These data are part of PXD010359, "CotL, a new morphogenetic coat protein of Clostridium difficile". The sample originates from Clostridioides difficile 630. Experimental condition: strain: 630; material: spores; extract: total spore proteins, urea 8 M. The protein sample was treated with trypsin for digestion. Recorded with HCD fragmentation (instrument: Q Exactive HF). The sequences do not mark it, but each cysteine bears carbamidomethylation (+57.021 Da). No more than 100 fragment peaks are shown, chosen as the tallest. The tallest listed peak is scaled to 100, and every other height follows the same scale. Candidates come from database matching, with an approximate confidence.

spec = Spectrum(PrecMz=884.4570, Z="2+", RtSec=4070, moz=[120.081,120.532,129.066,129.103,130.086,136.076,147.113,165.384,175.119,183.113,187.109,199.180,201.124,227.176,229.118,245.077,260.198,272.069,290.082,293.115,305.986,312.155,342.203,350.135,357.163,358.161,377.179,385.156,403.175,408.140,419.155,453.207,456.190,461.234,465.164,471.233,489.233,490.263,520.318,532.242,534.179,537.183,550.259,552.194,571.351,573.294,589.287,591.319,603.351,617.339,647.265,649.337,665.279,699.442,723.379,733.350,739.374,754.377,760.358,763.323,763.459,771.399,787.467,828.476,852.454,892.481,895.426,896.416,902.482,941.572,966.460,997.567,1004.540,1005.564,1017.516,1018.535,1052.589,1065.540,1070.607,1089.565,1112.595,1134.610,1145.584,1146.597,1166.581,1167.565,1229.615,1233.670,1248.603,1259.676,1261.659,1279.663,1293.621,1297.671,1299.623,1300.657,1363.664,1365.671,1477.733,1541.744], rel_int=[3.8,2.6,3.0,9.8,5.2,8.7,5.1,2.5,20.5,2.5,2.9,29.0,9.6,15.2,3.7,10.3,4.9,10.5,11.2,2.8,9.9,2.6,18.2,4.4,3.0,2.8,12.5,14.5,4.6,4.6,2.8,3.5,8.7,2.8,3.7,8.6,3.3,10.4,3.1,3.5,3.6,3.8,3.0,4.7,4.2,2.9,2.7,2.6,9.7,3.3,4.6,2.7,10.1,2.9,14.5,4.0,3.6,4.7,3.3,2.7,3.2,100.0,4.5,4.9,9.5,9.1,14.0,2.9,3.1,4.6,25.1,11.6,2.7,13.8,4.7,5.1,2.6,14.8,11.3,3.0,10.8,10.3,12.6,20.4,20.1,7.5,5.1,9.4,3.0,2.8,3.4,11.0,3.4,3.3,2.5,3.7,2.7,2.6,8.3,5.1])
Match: LLDEYEIEKDM[+15.9949]LLK (confident, 99%)
Formula: C79H130N16O27S | Precursor mass error: -1.0 ppm | Intensity explained: 24% | Species: Clostridioides difficile | Residues the ladder does not order: E8-D10, M11-L12
Fragment assignments: {"147.113": "y1", "260.198": "y2", "520.318": "y4", "892.481": "y7", "1005.564": "y8", "1134.610": "y9", "1297.671": "y10", "649.337": "y10++", "1541.744": "y12", "227.176": "b2", "342.203": "b3", "1248.603": "b10", "129.103": "y1-H2O", "130.086": "y1-NH3", "617.339": "y5-H2O", "699.442": "y6-CH4SO", "941.572": "y8-CH4SO", "1070.607": "y9-CH4SO", "1233.670": "y10-CH4SO", "1279.663": "y10-H2O", "199.180": "a2", "136.076": "Imm-Y"}
Probably mixed in: ECLAM[+15.9949]GADDAILLSDR, charge 2, m/z 883.41; its peaks: y1 175.119, b2 290.082, y3 377.179, y4 490.263, y5 603.351, y7 787.467, y11 1145.584, y13 1363.664